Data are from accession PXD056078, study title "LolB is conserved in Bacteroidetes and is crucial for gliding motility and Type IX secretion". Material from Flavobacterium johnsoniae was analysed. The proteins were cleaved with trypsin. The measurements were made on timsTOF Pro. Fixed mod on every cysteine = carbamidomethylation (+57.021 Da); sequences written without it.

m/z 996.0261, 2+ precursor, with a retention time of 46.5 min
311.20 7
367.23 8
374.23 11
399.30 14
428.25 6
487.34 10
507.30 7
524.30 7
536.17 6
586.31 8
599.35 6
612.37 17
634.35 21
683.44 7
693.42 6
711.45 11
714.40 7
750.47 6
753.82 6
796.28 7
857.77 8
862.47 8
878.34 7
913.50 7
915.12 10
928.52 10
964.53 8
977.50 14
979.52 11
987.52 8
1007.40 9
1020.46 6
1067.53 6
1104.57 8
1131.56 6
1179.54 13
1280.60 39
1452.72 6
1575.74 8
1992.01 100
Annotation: y3 = 374.23, y5 = 634.35, y7 = 862.47, y8 = 977.50, y10 = 1179.54, y11 = 1280.60, b6 = 612.37, b7 = 711.45, y8-CH4SO = 913.50, b5-NH3 = 524.30, b7-H2O = 693.42, a7 = 683.44, precursor-NH3^2 = 987.52
Candidate: LISINAVTDSDDLM(ox)IINK
Conf.: fairly high
Chemical formula: C85H147N21O31S
Theoretical neutral mass: 1990.0293 Da
Precursor error: +4.2 ppm
Intensity explained: 36%
Order not shown by the fragments: L1-A6, D9-S10, D12-L13, M14-I15, I16-K18